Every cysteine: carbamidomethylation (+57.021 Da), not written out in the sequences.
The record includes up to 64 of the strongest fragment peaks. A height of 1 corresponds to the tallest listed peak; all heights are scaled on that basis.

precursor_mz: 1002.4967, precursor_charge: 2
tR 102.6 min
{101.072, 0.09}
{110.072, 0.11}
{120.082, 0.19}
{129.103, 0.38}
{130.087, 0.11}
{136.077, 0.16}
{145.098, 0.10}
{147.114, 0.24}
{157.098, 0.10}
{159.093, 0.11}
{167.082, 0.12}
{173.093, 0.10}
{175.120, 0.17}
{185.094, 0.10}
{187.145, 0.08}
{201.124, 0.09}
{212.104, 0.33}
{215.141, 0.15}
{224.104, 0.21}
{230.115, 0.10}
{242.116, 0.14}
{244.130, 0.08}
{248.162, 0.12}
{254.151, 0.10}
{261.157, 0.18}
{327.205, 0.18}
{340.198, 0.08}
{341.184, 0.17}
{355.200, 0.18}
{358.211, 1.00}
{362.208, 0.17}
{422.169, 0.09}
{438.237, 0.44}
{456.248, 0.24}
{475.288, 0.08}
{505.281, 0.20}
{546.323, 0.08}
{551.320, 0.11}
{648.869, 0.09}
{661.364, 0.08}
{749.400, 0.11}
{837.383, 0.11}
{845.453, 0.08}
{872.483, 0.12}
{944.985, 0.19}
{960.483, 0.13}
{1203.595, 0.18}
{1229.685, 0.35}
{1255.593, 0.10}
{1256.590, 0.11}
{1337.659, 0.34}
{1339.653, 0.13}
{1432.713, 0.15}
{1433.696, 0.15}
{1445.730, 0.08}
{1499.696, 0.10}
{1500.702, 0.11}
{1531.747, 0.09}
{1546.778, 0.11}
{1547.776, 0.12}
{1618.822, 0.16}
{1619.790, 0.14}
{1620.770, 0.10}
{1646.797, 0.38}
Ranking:
1. DGPSTTTDPLRNPFFPNK (very high, 99%)
Calculated monoisotopic mass: 2002.9749 Da | Error: +2.0 ppm | Intensity explained: 40% | Bond coverage: 7 of 17 | Organism: Candida albicans | Measured neutral mass: 2002.979 Da
Peak identities:
147.11 → y_1
261.16 → y_2
358.21 → y_3
505.28 → y_4
749.40 → y_6
1229.69 → y_10
944.99 → y_17^2+
1255.59 → b_12
1499.70 → b_14
1646.80 → b_15
129.10 → y_1-H2O
130.09 → y_1-NH3
244.13 → y_2-NH3
340.20 → y_3-H2O
341.18 → y_3-NH3
242.12 → a_3
120.08 → imm. F
1256.59 → b_12 M+1
1500.70 → b_14 M+1

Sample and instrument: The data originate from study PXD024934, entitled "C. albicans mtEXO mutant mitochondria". Source organism: Candida albicans. Sample details: material: isolated mitochondria; extract: FASP trypsin digest. Enzyme used for proteolysis: trypsin. Acquired on LTQ Orbitrap Elite with HCD.